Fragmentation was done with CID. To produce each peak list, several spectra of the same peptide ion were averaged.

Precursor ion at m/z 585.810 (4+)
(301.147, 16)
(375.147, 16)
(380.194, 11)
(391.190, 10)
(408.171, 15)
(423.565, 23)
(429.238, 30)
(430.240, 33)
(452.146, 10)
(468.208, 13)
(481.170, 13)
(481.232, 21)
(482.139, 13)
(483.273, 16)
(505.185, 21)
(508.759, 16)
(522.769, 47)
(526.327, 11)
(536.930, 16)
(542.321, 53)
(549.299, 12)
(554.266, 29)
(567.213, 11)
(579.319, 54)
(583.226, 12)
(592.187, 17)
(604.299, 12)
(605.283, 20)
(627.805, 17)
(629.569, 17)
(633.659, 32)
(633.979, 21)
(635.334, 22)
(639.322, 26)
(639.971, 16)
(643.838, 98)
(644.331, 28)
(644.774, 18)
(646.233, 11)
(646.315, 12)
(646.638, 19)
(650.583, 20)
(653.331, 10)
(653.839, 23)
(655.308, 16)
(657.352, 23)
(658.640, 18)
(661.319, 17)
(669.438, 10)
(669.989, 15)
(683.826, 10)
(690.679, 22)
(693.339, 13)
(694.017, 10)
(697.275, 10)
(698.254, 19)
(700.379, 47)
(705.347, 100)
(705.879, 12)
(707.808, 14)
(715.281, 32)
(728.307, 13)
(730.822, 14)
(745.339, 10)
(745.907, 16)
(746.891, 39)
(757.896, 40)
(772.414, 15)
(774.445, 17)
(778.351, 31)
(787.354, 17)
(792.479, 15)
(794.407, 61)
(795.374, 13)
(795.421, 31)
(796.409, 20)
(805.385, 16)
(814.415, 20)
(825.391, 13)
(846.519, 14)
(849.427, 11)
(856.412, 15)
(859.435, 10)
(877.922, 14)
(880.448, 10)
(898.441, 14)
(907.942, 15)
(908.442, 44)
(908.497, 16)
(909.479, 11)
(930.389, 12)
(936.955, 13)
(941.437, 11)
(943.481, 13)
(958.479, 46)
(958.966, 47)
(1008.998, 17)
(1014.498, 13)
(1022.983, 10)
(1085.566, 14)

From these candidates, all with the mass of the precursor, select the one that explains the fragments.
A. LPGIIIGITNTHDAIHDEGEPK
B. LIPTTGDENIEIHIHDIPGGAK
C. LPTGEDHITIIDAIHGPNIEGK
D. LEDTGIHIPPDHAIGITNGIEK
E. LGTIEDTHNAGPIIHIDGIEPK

Answer: B
For the b and y ions, the match counts are 1 for A, 15 for B, 2 for C, 1 for D and 3 for E.

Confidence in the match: 0.99
Annotation:
mz,ion
429.24,y(5)
542.32,y(6) +I
657.35,y(7) +D
794.41,y(8) +H
522.77,y(10)(2+) +HI
579.32,y(11)(2+) +I
643.84,y(12)(2+) +E
700.38,y(13)(2+) +I
907.94,y(17)(2+)
958.48,y(18)(2+) +T
639.32,y(18)(3+)
1009.00,y(19)(2+) +T
705.35,y(20)(3+) +P
526.33,b(5)
941.44,b(9)
635.33,y(12)-NH3(2+)
375.15,internal-TTGD
380.19,internal-EIH
644.33,y(12)(2+)+i
795.42,y(8)+i
958.97,y(18)(2+)+i